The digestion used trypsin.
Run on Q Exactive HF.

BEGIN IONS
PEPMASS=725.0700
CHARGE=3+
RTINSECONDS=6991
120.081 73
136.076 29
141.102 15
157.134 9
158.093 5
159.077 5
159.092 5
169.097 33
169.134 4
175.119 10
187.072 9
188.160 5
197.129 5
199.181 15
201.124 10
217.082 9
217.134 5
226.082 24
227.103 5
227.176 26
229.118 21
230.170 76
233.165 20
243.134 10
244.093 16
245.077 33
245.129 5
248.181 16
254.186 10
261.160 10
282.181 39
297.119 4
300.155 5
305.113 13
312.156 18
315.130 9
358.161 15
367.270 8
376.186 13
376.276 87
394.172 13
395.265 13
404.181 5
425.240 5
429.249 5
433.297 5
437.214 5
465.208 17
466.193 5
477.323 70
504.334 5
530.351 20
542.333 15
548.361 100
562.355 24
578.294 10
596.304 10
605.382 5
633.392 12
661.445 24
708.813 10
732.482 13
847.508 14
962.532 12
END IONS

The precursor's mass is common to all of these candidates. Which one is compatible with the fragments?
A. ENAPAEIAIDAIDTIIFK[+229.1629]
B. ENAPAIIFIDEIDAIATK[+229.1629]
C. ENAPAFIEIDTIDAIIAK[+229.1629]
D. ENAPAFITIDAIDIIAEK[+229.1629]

Answer: B

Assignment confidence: near certain
Assignments:
y1 376.276
y2 477.323
y3 548.361
y4 661.445
y5 732.482
y6 847.508
b2 244.093
b3 315.130
b6 596.304
y3-H2O 530.351
b2-H2O 226.082
b3-H2O 297.119
b4-H2O 394.172
b5-H2O 465.208
b5-NH3 466.193
b6-H2O 578.294
int AP-CO 141.102
int DA-CO 159.077
int AP 169.097
int DA 187.072
int II-CO 199.181
int ID-CO 201.124
int DE-CO 217.082
int II 227.176
int ID 229.118
int IF-CO 233.165
int EI 243.134
int DE 245.077
int IF 261.160
int PAI 282.181
int IDA 300.155
int IDE 358.161
int FID 376.186
int PAII 395.265
int PAIIF 542.333
imm. F 120.081
cleaved tag 230.170